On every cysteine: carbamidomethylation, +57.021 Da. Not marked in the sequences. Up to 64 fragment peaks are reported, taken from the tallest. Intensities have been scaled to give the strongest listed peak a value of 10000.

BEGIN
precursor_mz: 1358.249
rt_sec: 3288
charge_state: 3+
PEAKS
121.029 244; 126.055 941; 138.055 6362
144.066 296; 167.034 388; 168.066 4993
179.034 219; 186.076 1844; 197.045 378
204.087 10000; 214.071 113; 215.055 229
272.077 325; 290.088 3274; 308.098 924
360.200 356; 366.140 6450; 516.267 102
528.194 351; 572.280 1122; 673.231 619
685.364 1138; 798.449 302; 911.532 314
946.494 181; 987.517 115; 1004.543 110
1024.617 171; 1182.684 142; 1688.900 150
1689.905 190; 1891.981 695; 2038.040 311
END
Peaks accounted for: 204.087 = HexNAc | 366.140 = HexHexNAc | 138.055 = HexNAc fragment | 168.066 = HexNAc-2H2O | 290.088 = NeuGc-H2O | 186.076 = HexNAc-H2O | 685.364 = y(6) | 572.280 = y(5) | 308.098 = NeuGc | 1891.981 = Y1 | 360.200 = y(3) | 528.194 = Hex2HexNAc | 911.532 = y(8) | 2038.040 = Y1+Fuc | 798.449 = y(7) | 144.066 = HexNAc fragment | 1689.905 = Y0 isotope | 946.494 = Y1^2 | 1024.617 = y(9) | 1688.900 = Y0 | 1182.684 = y(11) | 987.517 = b(10)-17 | 1004.543 = b(10)
Top candidate: YTGN(+2382.82)ASALLILPDQGR via the M+1 peak
Match probability: 0.90
Next best: none found
Elemental formula: C164H267N27O91
Calculated monoisotopic mass: 4070.7095 Da
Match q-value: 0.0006
Protein: Serine protease inhibitor A3K (Serpina3k, P07759)
Location: 267-282
Observed mass: 4071.725 Da (M+1 peak)
Residues the ladder does not order: Y1-A5, S6-A7, P12-D13, Q14-R16

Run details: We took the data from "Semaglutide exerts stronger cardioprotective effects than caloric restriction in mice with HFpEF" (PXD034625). Source species: Mus musculus. Aged female mice were fed a high-fat diet with angiotensin II infusion to model HFpEF, then treated with semaglutide, vehicle or pair feeding, and compared with chow controls. Left ventricle and plasma proteomes were measured. The sample: material: blood plasma. Protein digestion was performed with trypsin. The data were collected using HCD fragmentation.